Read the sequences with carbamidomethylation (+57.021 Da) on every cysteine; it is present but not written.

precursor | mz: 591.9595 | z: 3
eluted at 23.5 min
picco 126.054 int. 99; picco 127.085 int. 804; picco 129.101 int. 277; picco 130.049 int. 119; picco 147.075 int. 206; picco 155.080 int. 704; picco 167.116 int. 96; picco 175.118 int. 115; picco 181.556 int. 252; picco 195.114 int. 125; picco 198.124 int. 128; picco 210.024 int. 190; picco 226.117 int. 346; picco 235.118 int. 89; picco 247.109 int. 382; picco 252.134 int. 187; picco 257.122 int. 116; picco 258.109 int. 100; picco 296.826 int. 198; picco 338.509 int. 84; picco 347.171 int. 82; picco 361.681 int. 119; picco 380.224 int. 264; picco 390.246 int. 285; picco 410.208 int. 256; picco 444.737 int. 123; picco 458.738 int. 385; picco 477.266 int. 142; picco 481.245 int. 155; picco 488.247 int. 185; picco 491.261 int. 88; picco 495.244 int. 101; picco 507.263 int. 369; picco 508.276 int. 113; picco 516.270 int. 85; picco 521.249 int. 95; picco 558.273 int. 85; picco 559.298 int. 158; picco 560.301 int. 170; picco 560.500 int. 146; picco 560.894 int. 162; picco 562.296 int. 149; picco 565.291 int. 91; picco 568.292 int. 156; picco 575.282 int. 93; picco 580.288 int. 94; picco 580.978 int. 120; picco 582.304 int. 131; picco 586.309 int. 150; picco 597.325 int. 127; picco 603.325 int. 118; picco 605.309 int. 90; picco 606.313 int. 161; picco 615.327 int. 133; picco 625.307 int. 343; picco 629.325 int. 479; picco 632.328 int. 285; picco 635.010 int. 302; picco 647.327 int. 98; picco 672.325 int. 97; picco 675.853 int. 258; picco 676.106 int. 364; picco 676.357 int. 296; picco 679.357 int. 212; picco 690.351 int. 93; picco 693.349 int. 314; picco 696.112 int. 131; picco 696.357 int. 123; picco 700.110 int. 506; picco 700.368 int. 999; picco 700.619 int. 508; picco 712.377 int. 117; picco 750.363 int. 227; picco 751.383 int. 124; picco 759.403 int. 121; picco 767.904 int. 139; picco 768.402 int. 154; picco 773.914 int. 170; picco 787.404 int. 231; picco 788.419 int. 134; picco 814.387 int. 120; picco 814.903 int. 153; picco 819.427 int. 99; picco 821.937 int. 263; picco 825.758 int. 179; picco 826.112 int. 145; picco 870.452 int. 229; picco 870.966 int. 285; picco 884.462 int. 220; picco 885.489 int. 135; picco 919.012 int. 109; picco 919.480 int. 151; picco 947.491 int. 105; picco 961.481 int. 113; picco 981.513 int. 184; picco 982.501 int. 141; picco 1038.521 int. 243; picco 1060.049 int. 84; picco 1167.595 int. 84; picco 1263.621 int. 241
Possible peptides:
1. GHHRHPPPPPFQNQQ (secure)
Modified residues: none | Precursor mass error: -2.3 ppm | Share of listed intensity explained: 17% | Bonds covered: 10 of 14 | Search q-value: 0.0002 | Protein match: Proline-rich protein 4 (PRR4, Q16378) | Protein positions: 78-92 | Taxon: Homo sapiens | Precursor neutral mass: 1772.857 Da | Order not fixed by the main ion series: G1-R4, P10-F11
Annotation: 130.049 y_1-NH3, 147.075 y_1, 257.122 y_2-H2O, 258.109 y_2-NH3, 361.681 b_6²⁺, 410.208 b_7²⁺, 458.738 b_8²⁺, 488.247 b_4, 507.263 b_9²⁺, 625.307 b_5, 629.325 b_11²⁺, 693.349 b_12²⁺, 750.363 b_13²⁺, 819.427 b_7

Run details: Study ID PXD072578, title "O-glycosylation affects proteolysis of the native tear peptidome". In terms of species, the sample is from Homo sapiens. Sample details: material: tear fluid; extract: endogenous peptides (10 kDa filtrate). Keep in mind that nobody digested this sample with a protease before measuring it. MS instrument: Orbitrap Eclipse | fragmentation: HCD.